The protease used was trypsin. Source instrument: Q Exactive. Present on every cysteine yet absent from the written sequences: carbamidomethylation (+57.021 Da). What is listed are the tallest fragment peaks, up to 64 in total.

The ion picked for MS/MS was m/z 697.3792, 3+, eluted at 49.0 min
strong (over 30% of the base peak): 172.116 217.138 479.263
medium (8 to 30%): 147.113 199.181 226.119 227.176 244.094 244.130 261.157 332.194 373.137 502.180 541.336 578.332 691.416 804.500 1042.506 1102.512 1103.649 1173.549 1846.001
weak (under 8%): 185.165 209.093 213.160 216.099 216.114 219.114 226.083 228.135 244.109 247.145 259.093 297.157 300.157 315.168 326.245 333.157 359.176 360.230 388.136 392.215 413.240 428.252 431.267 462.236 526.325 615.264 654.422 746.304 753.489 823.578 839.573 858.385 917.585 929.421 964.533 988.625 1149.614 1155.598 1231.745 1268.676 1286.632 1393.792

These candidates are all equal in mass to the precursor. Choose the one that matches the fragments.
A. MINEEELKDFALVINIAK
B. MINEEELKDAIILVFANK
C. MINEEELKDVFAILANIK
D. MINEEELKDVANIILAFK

Choice B, MINEEELKDAIILVFANK.

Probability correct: 99%
Assignments: [(147.113, "y1"), (185.165, "int. LV-CO"), (199.181, "int. II-CO"), (213.160, "int. LV"), (216.099, "int. NE-CO"), (217.138, "a2"), (219.114, "int. FA"), (226.083, "int. NE-H2O"), (227.176, "int. II"), (228.135, "int. IN"), (244.094, "int. NE"), (244.130, "y2-NH3"), (247.145, "int. VF"), (259.093, "int. EE"), (261.157, "y2"), (300.157, "int. DAI"), (315.168, "y3-NH3"), (326.245, "int. ILV"), (332.194, "y3"), (333.157, "int. FAN"), (359.176, "b3"), (360.230, "int. LVF"), (373.137, "int. NEE"), (388.136, "int. EEE"), (413.240, "int. DAII"), (428.252, "int. LKDA"), (431.267, "int. LVFA"), (462.236, "y4-NH3"), (479.263, "y4"), (502.180, "int. NEEE"), (578.332, "y5"), (691.416, "y6"), (746.304, "b6"), (804.500, "y7"), (917.585, "y8"), (988.625, "y9"), (1102.512, "b9"), (1103.649, "y10"), (1173.549, "b10"), (1231.745, "y11"), (1286.632, "b11"), (1846.001, "y16")]